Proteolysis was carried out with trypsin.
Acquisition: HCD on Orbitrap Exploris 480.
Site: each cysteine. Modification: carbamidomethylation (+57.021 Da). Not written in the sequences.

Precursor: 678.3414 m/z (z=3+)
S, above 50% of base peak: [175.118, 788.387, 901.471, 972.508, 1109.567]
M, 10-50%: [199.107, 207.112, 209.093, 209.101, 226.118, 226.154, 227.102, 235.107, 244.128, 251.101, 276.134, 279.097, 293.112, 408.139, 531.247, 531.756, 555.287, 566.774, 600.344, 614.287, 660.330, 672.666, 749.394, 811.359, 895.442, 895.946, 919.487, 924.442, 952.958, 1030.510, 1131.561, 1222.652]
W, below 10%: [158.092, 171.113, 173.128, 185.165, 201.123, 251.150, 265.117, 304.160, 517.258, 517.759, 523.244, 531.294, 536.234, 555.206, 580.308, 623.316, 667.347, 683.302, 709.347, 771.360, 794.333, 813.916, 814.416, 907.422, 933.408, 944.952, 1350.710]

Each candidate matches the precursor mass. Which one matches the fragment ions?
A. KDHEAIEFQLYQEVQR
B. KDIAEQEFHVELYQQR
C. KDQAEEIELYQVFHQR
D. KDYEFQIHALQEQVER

Candidate D: KDYEFQIHALQEQVER. Ion matches (b and y): 5 for A, 4 for B, 5 for C and 21 for D.

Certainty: very high, 99%
What each peak is: y8 = 972.508, y7 = 901.471, y9 = 1109.567, y6 = 788.387, y1 = 175.118, b7 = 924.442, y9++ = 555.287, y15++ = 952.958, y5 = 660.330, y10 = 1222.652, int. DYE = 408.139, b2-H2O = 226.118, y14++ isotope = 895.946, y12++ = 749.394, b2-NH3 = 227.102, int. FQ = 276.134, int. DY-CO = 251.101, b9++ = 566.774, y14++ = 895.442, b6 = 811.359, b2 = 244.128, int. DY = 279.097, int. YE = 293.112, precursor-NH3+++ = 672.666, int. HA = 209.101, y13++ isotope = 814.416, b6-NH3 = 794.333, y6-NH3 = 771.360, y2 = 304.160, b7-NH3 = 907.422, int. YE-CO = 265.117, int. IH = 251.150, y11 = 1350.710, y11-NH3++ = 667.347, y1-NH3 = 158.092, y13++ = 813.916, b5 = 683.302, int. DYEF = 555.206, b4 = 536.234, b10++ = 623.316